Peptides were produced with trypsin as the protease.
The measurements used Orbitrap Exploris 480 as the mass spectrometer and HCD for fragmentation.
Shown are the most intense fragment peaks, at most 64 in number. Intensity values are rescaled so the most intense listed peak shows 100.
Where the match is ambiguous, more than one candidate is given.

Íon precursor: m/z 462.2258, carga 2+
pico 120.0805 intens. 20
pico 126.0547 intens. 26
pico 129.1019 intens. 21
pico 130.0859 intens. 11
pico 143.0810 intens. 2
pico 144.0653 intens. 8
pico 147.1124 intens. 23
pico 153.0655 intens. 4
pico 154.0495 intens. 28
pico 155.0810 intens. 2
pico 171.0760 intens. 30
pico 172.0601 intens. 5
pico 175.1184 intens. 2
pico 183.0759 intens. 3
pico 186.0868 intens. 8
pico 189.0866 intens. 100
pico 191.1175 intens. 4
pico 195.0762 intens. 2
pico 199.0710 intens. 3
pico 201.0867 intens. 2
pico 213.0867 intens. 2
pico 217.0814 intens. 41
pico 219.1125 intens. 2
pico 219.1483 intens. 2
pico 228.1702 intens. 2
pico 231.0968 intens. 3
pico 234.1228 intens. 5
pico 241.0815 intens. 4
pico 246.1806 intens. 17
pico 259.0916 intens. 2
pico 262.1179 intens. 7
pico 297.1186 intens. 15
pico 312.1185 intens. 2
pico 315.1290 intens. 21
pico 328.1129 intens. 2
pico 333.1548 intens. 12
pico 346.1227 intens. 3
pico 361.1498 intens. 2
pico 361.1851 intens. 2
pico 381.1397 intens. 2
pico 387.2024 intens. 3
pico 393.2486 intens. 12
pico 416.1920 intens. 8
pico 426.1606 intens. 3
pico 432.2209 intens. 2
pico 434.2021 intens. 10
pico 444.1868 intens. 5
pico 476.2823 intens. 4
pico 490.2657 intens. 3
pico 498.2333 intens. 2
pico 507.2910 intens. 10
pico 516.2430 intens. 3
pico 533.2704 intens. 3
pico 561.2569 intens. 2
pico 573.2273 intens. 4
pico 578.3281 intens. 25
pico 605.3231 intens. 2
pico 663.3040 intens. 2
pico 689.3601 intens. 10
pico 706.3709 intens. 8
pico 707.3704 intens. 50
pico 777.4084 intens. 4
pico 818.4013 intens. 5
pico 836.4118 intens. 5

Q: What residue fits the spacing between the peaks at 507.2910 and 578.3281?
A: The interval measures 71.0371 and matches alanine (A), residue mass 71.0371.

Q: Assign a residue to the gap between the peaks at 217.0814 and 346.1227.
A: The observed gap, 129.0413, agrees with the residue mass of glutamate (E), 129.0426.

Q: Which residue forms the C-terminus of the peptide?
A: Residue: lysine (K).

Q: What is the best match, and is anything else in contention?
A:
1. SEEANFVK	confident, 99%

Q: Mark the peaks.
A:
120.0805 immonium F
129.1019 y1-H2O+
130.0859 y1-NH3+
147.1124 y1+
183.0759 int EA-H2O
186.0868 int AN
189.0866 a2+
199.0710 b2-H2O+
201.0867 int EA
217.0814 b2+
228.1702 y2-H2O+
231.0968 int EE-CO
234.1228 int NF-CO
241.0815 int EE-H2O
246.1806 y2+
259.0916 int EE
262.1179 int NF
297.1186 int EAN-H2O
315.1290 int EAN
328.1129 b3-H2O+
333.1548 int ANF
346.1227 b3+
361.1851 int NFV
393.2486 y3+
432.2209 int ANFV
490.2657 y4-NH3+
507.2910 y4+
578.3281 y5+
689.3601 y6-H2O+
707.3704 y6+
818.4013 y7-H2O+
836.4118 y7+

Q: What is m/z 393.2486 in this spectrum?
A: The peak at m/z 393.2486 belongs to y3+, i.e. the last 3 residues (FVK), charge 1+.